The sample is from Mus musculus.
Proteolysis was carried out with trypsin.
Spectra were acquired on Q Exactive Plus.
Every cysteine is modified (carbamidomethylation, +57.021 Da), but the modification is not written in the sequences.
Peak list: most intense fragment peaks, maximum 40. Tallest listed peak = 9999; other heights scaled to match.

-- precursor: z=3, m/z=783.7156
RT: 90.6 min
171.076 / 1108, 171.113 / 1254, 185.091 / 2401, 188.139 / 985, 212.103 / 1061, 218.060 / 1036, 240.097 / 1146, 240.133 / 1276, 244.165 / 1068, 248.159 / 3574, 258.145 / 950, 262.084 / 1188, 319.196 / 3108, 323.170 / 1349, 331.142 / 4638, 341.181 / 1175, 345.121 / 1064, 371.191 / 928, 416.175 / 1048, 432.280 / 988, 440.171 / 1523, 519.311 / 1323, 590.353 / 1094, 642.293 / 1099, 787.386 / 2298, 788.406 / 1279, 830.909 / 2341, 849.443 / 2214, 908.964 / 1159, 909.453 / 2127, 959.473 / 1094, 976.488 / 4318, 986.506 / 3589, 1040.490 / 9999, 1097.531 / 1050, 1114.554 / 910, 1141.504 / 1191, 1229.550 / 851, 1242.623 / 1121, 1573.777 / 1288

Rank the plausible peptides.
LGCTTGVSPSFQQHCVASLATK, probability 0.99

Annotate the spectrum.
331.142 -> b3, 986.506 -> y9, 248.159 -> y2, 319.196 -> y3, 185.091 -> int(SP), 830.909 -> y15^2+, 787.386 -> y14^2+, 849.443 -> y8, 519.311 -> y5, 1573.777 -> y14, 240.133 -> int(TGV-H2O), 171.113 -> b2, 262.084 -> int(CT), 341.181 -> int(GVSP), 1242.623 -> y11, 959.473 -> y18^2+, 590.353 -> y6, 1097.531 -> y10-NH3, 218.060 -> int(GC), 432.280 -> y4, 258.145 -> int(TGV), 371.191 -> int(VSPS), 1114.554 -> y10

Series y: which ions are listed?
y2, y3, y4, y5, y6, y8, y9, y10, y11, y14, y15 and y18.

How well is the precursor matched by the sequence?
m/z calculated: 783.7157. Resulting error: -0.1 ppm.